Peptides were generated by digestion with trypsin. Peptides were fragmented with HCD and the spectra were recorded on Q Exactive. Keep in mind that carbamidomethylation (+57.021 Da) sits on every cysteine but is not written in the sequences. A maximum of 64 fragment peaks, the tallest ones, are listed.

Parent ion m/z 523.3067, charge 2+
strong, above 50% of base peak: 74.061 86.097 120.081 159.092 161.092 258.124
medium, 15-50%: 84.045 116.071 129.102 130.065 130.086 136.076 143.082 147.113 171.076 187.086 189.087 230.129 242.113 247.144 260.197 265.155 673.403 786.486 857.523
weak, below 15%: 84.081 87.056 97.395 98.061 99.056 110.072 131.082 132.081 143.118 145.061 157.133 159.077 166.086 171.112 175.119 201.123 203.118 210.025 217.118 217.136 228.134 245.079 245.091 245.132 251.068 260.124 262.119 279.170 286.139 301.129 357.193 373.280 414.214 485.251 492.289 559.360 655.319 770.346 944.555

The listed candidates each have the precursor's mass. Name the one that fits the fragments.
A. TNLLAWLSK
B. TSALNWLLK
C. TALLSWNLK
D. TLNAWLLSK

Result: B, TSALNWLLK. Ion types: b and y; matched: 2 for A, 10 for B, 3 for C and 2 for D.

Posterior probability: 99%
Peaks accounted for: a1 74.06 | immonium K-NH3 84.08 | immonium L/I 86.10 | immonium N 87.06 | y1-H2O 129.10 | y1-NH3 130.09 | internal-SA-CO 131.08 | y1 147.11 | internal-SA 159.08 | immonium W 159.09 | a2 161.09 | b2-H2O 171.08 | b2 189.09 | internal-LN 228.13 | b3-H2O 242.11 | b3 260.12 | y2 260.20 | internal-NW 301.13 | y3 373.28 | internal-LNW 414.21 | internal-ALNW 485.25 | y4 559.36 | b6-H2O 655.32 | y5 673.40 | y6 786.49 | y7 857.52 | y8 944.56